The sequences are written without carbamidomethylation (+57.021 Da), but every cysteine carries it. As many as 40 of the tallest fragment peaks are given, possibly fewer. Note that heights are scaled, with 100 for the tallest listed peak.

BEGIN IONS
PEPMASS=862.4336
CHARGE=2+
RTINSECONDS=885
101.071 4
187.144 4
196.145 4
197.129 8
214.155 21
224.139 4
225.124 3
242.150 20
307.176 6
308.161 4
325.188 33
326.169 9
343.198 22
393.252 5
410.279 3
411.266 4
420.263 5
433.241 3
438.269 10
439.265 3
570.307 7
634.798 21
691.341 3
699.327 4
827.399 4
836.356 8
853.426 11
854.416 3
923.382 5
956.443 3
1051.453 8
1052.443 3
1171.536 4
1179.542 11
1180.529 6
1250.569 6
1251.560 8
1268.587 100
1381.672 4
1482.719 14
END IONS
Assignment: QITIPSQEQEHSQKA [secure]
Formula: C72H118N22O27 | Matched intensity: 75% | Precursor neutral mass: 1722.853 Da | Termini: one end was not made by the enzyme | Residues the ladder does not order: Q1-I2, S6-Q7, Q9-H11, S12-A15
Fragment matches: 101.071 [a1], 214.155 [a2], 224.139 [b2-H2O], 225.124 [b2-NH3], 242.150 [b2], 325.188 [b3-H2O], 326.169 [b3-NH3], 343.198 [b3], 433.241 [y4], 438.269 [b4-H2O], 634.798 [y11++], 691.341 [y12++], 827.399 [y7], 853.426 [p-H2O++], 956.443 [y8], 1171.536 [y10], 1250.569 [y11-H2O], 1251.560 [y11-NH3], 1268.587 [y11], 1381.672 [y12], 1482.719 [y13]

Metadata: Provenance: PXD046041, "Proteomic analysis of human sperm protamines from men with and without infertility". Biological source: Homo sapiens. The sample: material: sperm; extract: acid-extracted protamines, gel bands of protamine 1 and 2. Peptides were generated by digestion with trypsin. Spectra from Orbitrap Fusion Lumos.